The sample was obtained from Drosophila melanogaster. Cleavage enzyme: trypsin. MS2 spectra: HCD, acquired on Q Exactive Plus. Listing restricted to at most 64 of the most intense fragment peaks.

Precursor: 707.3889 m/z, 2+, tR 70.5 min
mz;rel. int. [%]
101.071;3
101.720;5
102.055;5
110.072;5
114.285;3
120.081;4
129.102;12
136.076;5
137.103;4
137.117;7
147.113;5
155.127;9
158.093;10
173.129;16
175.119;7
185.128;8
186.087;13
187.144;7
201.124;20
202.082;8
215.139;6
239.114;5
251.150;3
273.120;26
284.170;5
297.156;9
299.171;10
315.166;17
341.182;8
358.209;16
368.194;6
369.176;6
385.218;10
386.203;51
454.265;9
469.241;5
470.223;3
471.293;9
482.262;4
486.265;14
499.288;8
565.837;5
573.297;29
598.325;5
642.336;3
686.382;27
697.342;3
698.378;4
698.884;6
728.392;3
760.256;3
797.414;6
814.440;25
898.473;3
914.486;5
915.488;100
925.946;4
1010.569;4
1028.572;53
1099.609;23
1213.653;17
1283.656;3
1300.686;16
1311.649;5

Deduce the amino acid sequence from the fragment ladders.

Taking the precursor at m/z 707.3889 with its charge of 2+, we get a neutral mass of 1412.763 Da.

Reading the y ions from the C-terminus, with water plus a proton (19.018) as the start:
y1 155.127: +136.109 = K(+8.01)
y2 284.170: +129.043 = E
y3 385.218: +101.048 = T
y4 486.265: +101.047 = T
y5 573.297: +87.032 = S
y6 686.382: +113.085 = L/I
y7 814.440: +128.058 = Q
y8 915.488: +101.048 = T
y9 1028.572: +113.084 = L/I
y10 1099.609: +71.037 = A
y11 1213.653: +114.044 = N
y12 1300.686: +87.033 = S
Remainder from the last y ion to MH+: 113.08 = L/I

Stepping through the b ions from the N-terminus, beginning from a proton (1.007):
b2 201.124: +200.117 = possibly L/I + S, or T + V
b3 315.166: +114.042 = N
b4 386.203: +71.037 = A
b5 499.288: +113.085 = L/I
b7 728.392: +229.104 = possibly Q + T

The peptide assignment is ISNALTQLSTTEK(+8.01), for which the calculated mass is 1412.760 Da. The steps do not tell L from I, so the letters chosen there are not shown by the ladders.

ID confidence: 0.99
Explained peaks:
  101.071 imm(Q)
  102.055 imm(E)
  137.117 y1-H2O
  155.127 y1
  158.093 internal-NA-CO
  173.129 a2
  185.128 internal-AL
  186.087 internal-NA
  187.144 internal-LT-CO
  201.124 b2
  202.082 internal-SN
  215.139 internal-LT
  273.120 internal-SNA
  284.170 y2
  297.156 b3-H2O
  299.171 internal-NAL
  315.166 b3
  358.209 a4
  368.194 b4-H2O
  369.176 b4-NH3
  385.218 y3
  386.203 b4
  469.241 y4-NH3
  471.293 a5
  482.262 b5-NH3
  486.265 y4
  499.288 b5
  573.297 y5
  598.325 y11-H2O^2+
  642.336 y12-NH3^2+
  686.382 y6
  698.378 precursor-H2O^2+
  698.884 precursor-H2O^2+ isotope
  728.392 b7
  797.414 y7-NH3
  814.440 y7
  915.488 y8
  1010.569 y9-H2O
  1028.572 y9
  1099.609 y10
  1213.653 y11
  1283.656 y12-NH3
  1300.686 y12